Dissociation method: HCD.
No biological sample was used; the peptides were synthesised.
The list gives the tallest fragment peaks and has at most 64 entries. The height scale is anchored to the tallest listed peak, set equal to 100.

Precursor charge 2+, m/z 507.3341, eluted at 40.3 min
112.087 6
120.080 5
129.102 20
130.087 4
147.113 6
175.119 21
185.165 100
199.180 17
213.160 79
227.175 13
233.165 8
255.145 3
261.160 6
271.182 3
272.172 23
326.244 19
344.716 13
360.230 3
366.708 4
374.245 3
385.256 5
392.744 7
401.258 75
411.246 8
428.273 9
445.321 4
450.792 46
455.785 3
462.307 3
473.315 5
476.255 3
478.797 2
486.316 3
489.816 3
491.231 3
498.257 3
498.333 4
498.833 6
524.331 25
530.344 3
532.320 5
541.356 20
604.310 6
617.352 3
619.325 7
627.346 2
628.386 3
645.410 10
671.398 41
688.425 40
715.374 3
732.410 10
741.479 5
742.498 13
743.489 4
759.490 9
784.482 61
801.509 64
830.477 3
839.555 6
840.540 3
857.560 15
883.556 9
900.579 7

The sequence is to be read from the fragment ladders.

Precursor at m/z 507.3341 and 2+, hence neutral mass 1012.654 Da.

y ladder, read from the C-terminal end, beginning with water plus a proton (19.018):
y1 175.119: +156.101 = R
y2 272.172: +97.053 = P
y3 428.273: +156.101 = R
y4 541.356: +113.083 = L/I
y5 688.425: +147.069 = F
y6 801.509: +113.084 = L/I
y7 900.579: +99.070 = V
Mass difference, last y ion to MH+: 113.08 = L/I

The b series goes from the N-terminus, and its starting value is a proton (1.007):
b2 213.160: +212.153 = a gap that may be L/I + V (this step gives no order)
b3 326.244: +113.084 = L/I
b4 473.315: +147.071 = F
b6 742.498: +269.183 = a gap that may be L/I + R (this step gives no order)
b7 839.555: +97.057 = P
From the final b ion to the full peptide (MH+, water subtracted): 156.10 = R

Assigned peptide LVLFLRPR, theoretical mass 1012.655 Da. The masses do not tell L from I, so that choice is not read from the ladders.

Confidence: 99%
Fragment matches: 175.119 [y1]; 272.172 [y2]; 428.273 [y3]; 541.356 [y4]; 271.182 [y4 2+]; 688.425 [y5]; 344.716 [y5 2+]; 801.509 [y6]; 401.258 [y6 2+]; 900.579 [y7]; 450.792 [y7 2+]; 213.160 [b2]; 326.244 [b3]; 473.315 [b4]; 742.498 [b6]; 839.555 [b7]; 255.145 [y2-NH3]; 411.246 [y3-NH3]; 524.331 [y4-NH3]; 671.398 [y5-NH3]; 784.482 [y6-NH3]; 392.744 [y6-NH3 2+]; 883.556 [y7-NH3]; 185.165 [a2]; 498.333 [precursor-H2O 2+]; 233.165 [int(LF-CO)]; 261.160 [int(LF)]; 360.230 [int(VLF)]; 374.245 [int(LFL)]; 530.344 [int(LFLR)]; 112.087 [imm(R-NH3)]; 120.080 [imm(F)]